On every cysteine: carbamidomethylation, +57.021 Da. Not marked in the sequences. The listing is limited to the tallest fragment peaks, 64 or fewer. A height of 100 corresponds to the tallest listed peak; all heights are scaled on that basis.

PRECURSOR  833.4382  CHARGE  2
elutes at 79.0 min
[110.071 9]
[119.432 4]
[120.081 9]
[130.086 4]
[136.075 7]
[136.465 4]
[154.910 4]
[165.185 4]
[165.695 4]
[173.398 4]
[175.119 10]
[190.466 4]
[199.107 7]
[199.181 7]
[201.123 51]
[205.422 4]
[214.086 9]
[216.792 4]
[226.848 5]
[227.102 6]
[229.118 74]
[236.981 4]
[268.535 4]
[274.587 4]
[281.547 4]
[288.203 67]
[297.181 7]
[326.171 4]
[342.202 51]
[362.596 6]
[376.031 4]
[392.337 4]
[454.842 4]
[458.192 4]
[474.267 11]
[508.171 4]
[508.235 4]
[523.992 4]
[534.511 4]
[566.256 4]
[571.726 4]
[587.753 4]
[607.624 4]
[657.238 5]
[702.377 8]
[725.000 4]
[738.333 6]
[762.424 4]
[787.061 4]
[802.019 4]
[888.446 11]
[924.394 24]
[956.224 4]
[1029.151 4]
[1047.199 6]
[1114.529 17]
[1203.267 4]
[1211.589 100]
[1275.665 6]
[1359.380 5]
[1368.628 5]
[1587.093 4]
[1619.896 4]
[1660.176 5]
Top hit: DILIPPEGELDADLR
Est. probability: 99%
Mods: none | Share of listed intensity explained: 60% | Backbone bonds with an ion: 9 of 14 | Source protein: Titin (TTN, Q8WZ42) | Residues the ladder does not order: D1-I2, P6-E7, G8-E9, L10-D11, A12-D13
Matched peaks: 175.119 [y1] | 199.107 [int(PE-CO)] | 201.123 [a2] | 227.102 [int(PE)] | 229.118 [b2] | 288.203 [y2] | 342.202 [b3] | 474.267 [y4] | 702.377 [y6] | 888.446 [y8] | 1114.529 [y10] | 1211.589 [y11]

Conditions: organism=Homo sapiens. Recorded for this sample: clinical group: histologically normal; time: adult; material: heart; extract: basic reversed-phase peptide fractionation; method: basic reversed-phase fractionation, LTQ Orbitrap Elite; fraction: 14. The protease here was trypsin. The method of fragmentation was HCD.